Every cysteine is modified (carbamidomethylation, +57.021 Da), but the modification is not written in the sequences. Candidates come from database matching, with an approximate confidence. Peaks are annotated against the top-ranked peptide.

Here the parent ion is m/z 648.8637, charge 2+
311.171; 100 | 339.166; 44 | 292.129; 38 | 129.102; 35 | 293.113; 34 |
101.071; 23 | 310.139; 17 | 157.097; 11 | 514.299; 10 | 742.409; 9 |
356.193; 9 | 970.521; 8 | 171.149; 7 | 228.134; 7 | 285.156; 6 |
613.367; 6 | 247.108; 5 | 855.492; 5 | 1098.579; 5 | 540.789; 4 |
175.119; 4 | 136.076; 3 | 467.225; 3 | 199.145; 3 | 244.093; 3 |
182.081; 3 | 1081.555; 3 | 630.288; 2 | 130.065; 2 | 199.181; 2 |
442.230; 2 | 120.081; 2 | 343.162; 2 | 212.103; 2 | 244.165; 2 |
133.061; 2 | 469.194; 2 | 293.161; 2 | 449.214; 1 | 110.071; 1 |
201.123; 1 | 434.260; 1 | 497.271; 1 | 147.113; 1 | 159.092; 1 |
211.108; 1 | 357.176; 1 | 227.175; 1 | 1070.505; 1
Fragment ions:
y1: 175.119
y4: 514.299
y5: 613.367
y6: 742.409
y7: 855.492
y8: 970.521
y9: 1098.579
b2: 199.145
b4: 442.230
y4-NH3: 497.271
y9-NH3: 1081.555
y9-H2O++: 540.789
a2: 171.149
Imm-Q: 101.071
Possible peptides:
- VVQDIEVPIER | firm, 99%
PTMs: none | Calculated mass: 1295.7085 Da | Share of listed intensity explained: 21% | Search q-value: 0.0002 | From protein: Delta(24)-sterol reductase (Rv3719, O69686) | Residues: 340-350 | Species: Mycobacterium tuberculosis

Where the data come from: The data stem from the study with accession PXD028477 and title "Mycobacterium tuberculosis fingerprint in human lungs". Species in the dataset: Homo sapiens and Mycobacterium tuberculosis H37Rv. Recorded for this sample: material: exhaled breath condensate; extract: total protein, trypsin digest. Digest: trypsin. Which instrument? Q Exactive HF-X.